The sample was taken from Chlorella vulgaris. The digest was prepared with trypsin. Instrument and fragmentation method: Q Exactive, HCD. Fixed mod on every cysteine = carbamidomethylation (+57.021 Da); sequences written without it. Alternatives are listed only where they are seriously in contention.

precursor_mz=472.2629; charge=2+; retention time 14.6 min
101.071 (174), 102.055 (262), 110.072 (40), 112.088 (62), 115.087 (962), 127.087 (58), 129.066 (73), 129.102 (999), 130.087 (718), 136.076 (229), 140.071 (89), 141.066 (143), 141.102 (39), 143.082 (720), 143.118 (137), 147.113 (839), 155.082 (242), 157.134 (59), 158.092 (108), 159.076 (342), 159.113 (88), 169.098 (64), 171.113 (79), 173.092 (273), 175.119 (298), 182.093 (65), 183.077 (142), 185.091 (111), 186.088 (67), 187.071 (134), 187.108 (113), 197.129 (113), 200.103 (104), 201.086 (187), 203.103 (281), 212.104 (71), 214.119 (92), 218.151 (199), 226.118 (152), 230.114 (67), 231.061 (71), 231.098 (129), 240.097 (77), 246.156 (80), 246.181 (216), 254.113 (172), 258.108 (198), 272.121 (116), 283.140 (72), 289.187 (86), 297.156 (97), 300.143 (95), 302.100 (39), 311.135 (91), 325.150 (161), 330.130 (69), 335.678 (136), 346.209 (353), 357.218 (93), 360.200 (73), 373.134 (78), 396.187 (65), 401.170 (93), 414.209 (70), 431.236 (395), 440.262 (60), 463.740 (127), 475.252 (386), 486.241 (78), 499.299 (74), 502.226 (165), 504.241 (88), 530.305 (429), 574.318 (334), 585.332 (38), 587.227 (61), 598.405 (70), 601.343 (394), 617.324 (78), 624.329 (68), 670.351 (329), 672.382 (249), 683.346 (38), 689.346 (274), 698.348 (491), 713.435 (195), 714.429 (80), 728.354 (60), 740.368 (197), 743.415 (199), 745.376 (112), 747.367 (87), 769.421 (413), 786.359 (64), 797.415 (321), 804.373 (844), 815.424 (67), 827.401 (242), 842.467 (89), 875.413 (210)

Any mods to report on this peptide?
Modifications to report: none.

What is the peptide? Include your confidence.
{"TEDRPVVK": "very strong"}

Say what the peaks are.
102.055	imm. E
112.088	imm. R-NH3
129.102	y1-H2O
130.087	y1-NH3
147.113	y1
203.103	a2
231.098	b2
246.181	y2
300.143	b5++
357.218	y6++
502.226	b4
598.405	y5
670.351	a6
698.348	b6
713.435	y6
769.421	a7
797.415	b7
842.467	y7

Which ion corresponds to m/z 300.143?
You are looking at b5++ at m/z 300.143, which corresponds to the first 5 residues (TEDRP), charge 2+.

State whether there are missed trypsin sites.
The peptide contains none.